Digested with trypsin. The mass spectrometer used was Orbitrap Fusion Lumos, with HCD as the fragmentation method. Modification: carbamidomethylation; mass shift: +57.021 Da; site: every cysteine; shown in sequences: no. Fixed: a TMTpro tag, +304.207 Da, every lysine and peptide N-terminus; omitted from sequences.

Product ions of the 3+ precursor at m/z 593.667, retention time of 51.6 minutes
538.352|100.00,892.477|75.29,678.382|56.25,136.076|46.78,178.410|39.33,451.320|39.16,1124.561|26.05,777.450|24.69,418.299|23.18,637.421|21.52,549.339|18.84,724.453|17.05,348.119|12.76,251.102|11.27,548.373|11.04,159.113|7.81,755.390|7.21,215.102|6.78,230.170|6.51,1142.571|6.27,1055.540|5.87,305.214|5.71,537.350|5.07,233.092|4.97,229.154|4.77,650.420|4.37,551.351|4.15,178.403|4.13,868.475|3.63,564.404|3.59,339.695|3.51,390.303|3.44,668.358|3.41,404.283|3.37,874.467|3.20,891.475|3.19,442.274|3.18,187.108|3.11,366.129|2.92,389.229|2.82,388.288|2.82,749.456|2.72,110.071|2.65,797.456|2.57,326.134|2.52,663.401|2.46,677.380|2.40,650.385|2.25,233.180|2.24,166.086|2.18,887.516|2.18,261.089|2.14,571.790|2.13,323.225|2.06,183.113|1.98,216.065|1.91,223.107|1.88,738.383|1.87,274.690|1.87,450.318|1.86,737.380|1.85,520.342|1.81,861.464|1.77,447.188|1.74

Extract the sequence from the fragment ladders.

Precursor m/z = 593.667, charge = 3+, neutral mass = 1777.979 Da.

We read the y series from the C-terminus, starting from water plus a proton (19.018):
y1 451.320: +432.302 = K(+304.21)
y2 538.352: +87.032 = S
y3 637.421: +99.069 = V
y4 724.453: +87.032 = S
y5 887.516: +163.063 = Y
Gap from the last y ion to MH+: 891.47 = a gap of unknown composition

b series, N-terminal residue first, counted from a proton (1.007):
b1 418.299: +417.292 = L/I with the terminal +304.21
b2 549.339: +131.040 = M
b3 678.382: +129.043 = E
b4 777.450: +99.068 = V
b5 892.477: +115.027 = D
b6 1055.540: +163.063 = Y
b7 1142.571: +87.031 = S
Subtract the last b ion from the whole peptide (MH+, less water): 618.40 = a gap of unknown composition

matched_peptide = IMEVDYSVSK; calculated_mass = 1777.978 Da. Telling L from I takes more than these masses.

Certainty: 99%
Fragment annotation:
mz,ion
136.076,imm Y
159.113,internal-SV-CO
187.108,internal-SV
215.102,internal-VD
223.107,internal-YS-CO
233.092,internal-YS-H2O
251.102,internal-YS
261.089,internal-ME
305.214,whole tag
348.119,internal-DYS-H2O
366.129,internal-DYS
390.303,a1
418.299,b1
451.320,y1
520.342,y2-H2O
538.352,y2
549.339,b2
637.421,y3
650.385,a3
678.382,b3
724.453,y4
749.456,a4
777.450,b4
874.467,b5-H2O
887.516,y5
892.477,b5
1055.540,b6
1124.561,b7-H2O
1142.571,b7